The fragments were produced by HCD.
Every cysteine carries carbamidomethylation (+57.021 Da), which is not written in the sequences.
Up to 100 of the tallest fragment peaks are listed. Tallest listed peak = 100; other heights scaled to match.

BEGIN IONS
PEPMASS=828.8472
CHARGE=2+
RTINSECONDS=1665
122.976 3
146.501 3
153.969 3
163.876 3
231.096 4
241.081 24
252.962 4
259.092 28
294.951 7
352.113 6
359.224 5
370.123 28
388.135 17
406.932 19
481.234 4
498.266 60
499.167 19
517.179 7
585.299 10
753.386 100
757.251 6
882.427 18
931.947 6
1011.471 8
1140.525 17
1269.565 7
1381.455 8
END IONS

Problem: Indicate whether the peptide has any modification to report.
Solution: No.

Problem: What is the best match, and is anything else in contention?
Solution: {"EEEEEEEPASPPER": "99%"}

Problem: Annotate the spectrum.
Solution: 753.386 -> y7 | 498.266 -> y4 | 370.123 -> b3-H2O | 259.092 -> b2 | 241.081 -> b2-H2O | 499.167 -> b4-H2O | 882.427 -> y8 | 1140.525 -> y10 | 388.135 -> b3 | 585.299 -> y5 | 1011.471 -> y9 | 517.179 -> b4 | 1269.565 -> y11 | 757.251 -> b6-H2O | 481.234 -> y4-NH3 | 231.096 -> a2

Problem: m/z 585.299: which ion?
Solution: Assignment for m/z 585.299: y5, i.e. the last 5 residues (SPPER), charge 1+.